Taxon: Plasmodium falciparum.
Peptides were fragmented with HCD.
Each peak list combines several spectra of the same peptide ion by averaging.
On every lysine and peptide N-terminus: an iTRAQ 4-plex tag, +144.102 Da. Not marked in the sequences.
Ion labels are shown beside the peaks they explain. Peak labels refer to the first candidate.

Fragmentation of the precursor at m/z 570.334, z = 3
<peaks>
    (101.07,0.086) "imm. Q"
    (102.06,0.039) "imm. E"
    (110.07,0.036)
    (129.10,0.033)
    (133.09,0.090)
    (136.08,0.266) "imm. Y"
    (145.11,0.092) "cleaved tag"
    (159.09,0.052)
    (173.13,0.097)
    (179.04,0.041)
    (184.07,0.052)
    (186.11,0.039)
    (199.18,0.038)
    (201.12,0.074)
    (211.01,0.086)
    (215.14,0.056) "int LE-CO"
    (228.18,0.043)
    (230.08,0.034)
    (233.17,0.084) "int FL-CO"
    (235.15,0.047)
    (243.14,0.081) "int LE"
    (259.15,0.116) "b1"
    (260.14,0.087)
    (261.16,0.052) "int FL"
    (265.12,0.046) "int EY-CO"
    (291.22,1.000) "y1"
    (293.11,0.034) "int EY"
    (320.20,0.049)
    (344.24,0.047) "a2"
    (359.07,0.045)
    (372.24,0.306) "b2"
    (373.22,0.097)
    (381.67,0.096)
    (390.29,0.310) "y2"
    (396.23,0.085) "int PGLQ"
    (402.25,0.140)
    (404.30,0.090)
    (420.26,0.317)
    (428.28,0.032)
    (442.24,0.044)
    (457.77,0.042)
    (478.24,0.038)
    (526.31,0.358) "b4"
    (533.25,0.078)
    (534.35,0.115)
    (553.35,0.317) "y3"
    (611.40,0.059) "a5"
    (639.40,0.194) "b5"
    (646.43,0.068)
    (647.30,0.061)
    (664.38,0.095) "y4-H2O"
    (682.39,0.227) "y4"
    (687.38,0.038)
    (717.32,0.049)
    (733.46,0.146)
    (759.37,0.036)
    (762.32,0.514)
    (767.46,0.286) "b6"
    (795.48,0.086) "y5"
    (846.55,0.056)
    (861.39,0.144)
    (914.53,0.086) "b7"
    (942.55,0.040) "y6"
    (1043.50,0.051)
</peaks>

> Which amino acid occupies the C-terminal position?
Lysine, i.e. K.

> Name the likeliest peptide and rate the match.
NIPGLQFLEYVK
Estimated confidence: 99%

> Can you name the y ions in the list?
y1, y2, y3, y4, y5 and y6.

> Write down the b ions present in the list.
b1, b2, b4, b5, b6 and b7.

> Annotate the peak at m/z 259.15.
Assignment for m/z 259.15: b1, i.e. the first residue (N), charge 1+.